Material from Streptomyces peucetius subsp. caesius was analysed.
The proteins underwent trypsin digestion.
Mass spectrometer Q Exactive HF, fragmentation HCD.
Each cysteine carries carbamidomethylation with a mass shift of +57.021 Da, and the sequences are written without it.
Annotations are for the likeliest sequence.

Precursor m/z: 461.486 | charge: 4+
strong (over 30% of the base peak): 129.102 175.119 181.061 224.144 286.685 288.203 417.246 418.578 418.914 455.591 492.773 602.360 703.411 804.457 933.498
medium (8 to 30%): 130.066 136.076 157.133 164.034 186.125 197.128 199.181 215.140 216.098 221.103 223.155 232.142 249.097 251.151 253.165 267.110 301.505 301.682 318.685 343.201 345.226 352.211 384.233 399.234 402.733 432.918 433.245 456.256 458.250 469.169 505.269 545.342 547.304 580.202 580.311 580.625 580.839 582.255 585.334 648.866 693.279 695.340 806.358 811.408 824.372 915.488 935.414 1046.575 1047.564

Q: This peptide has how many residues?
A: Length: 16 residues.

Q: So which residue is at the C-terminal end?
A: R (arginine).

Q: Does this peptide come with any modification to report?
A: No modification to report.

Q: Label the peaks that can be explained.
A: {"y(1)": 175.119, "int(GK)": 186.125, "b(2)": 216.098, "int(HL-CO)": 223.155, "int(EH-H2O)": 249.097, "int(HL)": 251.151, "int(EH)": 267.110, "y(2)": 288.203, "y(5)++": 301.682, "y(6)-H2O++": 343.201, "y(6)++": 352.211, "y(3)-H2O": 399.234, "y(7)++": 402.733, "y(3)": 417.246, "y(11)+++": 432.918, "y(8)-H2O++": 458.250, "int(DSEH)": 469.169, "y(4)": 545.342, "y(5)-NH3": 585.334, "y(5)": 602.360, "y(11)++": 648.866, "y(6)": 703.411, "y(7)": 804.457, "y(8)-H2O": 915.488, "y(8)": 933.498, "y(9)": 1046.575}

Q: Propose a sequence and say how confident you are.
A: {"SQDSEHLLETTGKELR": 0.99}

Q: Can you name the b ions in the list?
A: b2.

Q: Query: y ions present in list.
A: y1, y2, y3, y4, y5, y6, y7, y8, y9 and y11.

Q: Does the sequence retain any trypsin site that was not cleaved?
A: Missed cleavages: 1; C-terminal to K13.

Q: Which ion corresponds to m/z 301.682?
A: m/z 301.682: y(5)++, the last 5 residues (GKELR), charge 2+.